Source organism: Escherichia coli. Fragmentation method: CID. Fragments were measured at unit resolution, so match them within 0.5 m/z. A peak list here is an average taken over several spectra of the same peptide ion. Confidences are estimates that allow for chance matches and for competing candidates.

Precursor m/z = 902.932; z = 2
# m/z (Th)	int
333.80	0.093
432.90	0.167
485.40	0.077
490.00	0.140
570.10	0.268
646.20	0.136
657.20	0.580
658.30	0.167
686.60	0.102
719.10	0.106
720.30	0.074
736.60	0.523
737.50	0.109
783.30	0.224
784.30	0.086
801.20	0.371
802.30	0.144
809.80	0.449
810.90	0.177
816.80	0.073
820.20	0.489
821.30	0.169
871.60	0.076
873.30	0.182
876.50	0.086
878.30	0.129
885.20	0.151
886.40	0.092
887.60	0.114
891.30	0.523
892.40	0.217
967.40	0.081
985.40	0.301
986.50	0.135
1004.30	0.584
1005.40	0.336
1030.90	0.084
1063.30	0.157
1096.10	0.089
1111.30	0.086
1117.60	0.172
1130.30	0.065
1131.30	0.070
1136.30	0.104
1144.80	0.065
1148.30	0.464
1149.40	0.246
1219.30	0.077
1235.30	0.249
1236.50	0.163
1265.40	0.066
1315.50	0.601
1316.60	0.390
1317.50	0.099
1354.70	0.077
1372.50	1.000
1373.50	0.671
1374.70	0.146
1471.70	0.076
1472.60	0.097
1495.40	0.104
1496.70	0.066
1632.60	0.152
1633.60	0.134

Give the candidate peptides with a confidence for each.
DAFVGPTLIAYSMEHPG
How sure: firm

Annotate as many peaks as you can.
333.80 = b3, 432.90 = b4, 490.00 = b5, 570.10 = y5, 657.20 = y6, 658.30 = y6 13C, 686.60 = y13²⁺, 736.60 = y14²⁺, 783.30 = b8-H2O, 784.30 = b8-H2O 13C, 801.20 = b8, 802.30 = b8 13C, 809.80 = y15²⁺, 816.80 = b15²⁺, 820.20 = y7, 821.30 = y7 13C, 873.30 = y8-H2O, 891.30 = y8, 892.40 = y8 13C, 967.40 = b10-H2O, 985.40 = b10, 986.50 = b10 13C, 1004.30 = y9, 1005.40 = y9 13C, 1117.60 = y10, 1130.30 = b11-H2O, 1148.30 = b11, 1149.40 = b11 13C, 1235.30 = b12, 1236.50 = b12 13C, 1315.50 = y12, 1316.60 = y12 13C, 1354.70 = y13-H2O, 1372.50 = y13, 1373.50 = y13 13C, 1471.70 = y14, 1495.40 = b14, 1632.60 = b15, 1633.60 = b15 13C

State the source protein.
Large ribosomal subunit protein uL10 (rplJ, P0A7J3), residues 74 to 90.

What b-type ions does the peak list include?
b3, b4, b5, b8, b10, b11, b12, b14 and b15.